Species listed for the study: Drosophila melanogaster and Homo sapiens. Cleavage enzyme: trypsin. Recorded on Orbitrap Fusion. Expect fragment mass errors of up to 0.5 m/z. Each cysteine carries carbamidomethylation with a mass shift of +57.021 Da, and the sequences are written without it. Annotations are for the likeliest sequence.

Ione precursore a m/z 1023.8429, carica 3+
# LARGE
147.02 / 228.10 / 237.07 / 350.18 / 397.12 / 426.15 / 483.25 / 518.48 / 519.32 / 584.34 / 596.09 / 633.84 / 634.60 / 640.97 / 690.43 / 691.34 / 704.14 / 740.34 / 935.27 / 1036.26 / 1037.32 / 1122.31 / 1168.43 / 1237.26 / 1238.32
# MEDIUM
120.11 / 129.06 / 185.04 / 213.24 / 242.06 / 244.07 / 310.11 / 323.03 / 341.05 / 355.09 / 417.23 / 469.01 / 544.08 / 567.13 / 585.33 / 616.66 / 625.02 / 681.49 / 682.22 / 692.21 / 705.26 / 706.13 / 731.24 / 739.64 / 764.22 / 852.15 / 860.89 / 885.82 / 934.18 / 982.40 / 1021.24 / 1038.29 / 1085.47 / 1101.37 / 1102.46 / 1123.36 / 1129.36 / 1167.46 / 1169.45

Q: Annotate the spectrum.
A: 147.02 (y1), 310.11 (y2), 397.12 (y3), 544.08 (y4), 704.14 (y5), 934.18 (y7), 1021.24 (y8), 1122.31 (y9), 1237.26 (y10), 237.07 (b2), 350.18 (b3), 764.22 (b7), 426.15 (b8++), 483.25 (b9++), 1036.26 (b10), 1167.46 (b11), 584.34 (b11++), 633.84 (b12++), 690.43 (b13++), 740.34 (b14++), 860.89 (b16++), 129.06 (y1-H2O), 681.49 (b13-H2O++), 417.23 (y6++ or b8-H2O++), 120.11 (Imm-F), 705.26 (y5 M+1), 1123.36 (y9 M+1), 1238.32 (y10 M+1)

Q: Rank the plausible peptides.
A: VHIVSVESNAMVLVQLLDTSTECFSYK
Est. probability: 0.99
Not ruled out: nothing close

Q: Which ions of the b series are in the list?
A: b2, b3, b7, b8, b9, b10, b11, b12, b13, b14 and b16.